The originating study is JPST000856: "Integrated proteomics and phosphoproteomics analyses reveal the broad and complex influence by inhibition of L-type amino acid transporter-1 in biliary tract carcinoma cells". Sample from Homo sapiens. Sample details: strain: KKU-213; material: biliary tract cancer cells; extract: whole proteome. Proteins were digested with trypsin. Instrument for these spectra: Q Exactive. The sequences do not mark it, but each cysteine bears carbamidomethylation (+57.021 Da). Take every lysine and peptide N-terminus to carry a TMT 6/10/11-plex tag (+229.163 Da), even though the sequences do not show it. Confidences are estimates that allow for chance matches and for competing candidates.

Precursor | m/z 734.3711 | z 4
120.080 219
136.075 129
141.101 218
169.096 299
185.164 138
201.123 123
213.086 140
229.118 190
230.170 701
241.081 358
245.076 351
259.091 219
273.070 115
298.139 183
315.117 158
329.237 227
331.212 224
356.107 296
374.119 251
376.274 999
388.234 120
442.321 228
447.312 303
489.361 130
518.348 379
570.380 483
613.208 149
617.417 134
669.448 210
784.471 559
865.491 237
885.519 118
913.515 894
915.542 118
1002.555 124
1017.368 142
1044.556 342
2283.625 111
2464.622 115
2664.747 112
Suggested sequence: VIQVDEMIVEEEEEEENERK
Posterior probability: 0.99
Calculated monoisotopic mass: 2933.4581 Da
Error: -1.0 ppm
Intensity explained: 60%
Bond coverage: 10 of 19
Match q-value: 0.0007
Protein: Borealin (CDCA8, Q53HL2)
Neutral mass: 2933.455 Da
Peak assignments:
120.080 219 unknown
136.075 129 unknown
141.101 218 unknown
169.096 299 unknown
185.164 138 unknown
201.123 123 internal-VE-CO
213.086 140 unknown
229.118 190 internal-VE
230.170 701 tag ion
241.081 358 internal-EE-H2O
245.076 351 internal-DE
259.091 219 internal-EE
273.070 115 unknown
298.139 183 unknown
315.117 158 unknown
329.237 227 b1
331.212 224 y3++
356.107 296 unknown
374.119 251 unknown
376.274 999 y1
388.234 120 y4++
442.321 228 b2
447.312 303 unknown
489.361 130 unknown
518.348 379 unknown
570.380 483 b3
613.208 149 unknown
617.417 134 unknown
669.448 210 b4
784.471 559 b5
865.491 237 unknown
885.519 118 a6
913.515 894 b6
915.542 118 unknown
1002.555 124 unknown
1017.368 142 unknown
1044.556 342 b7
2283.625 111 unknown
2464.622 115 unknown
2664.747 112 unknown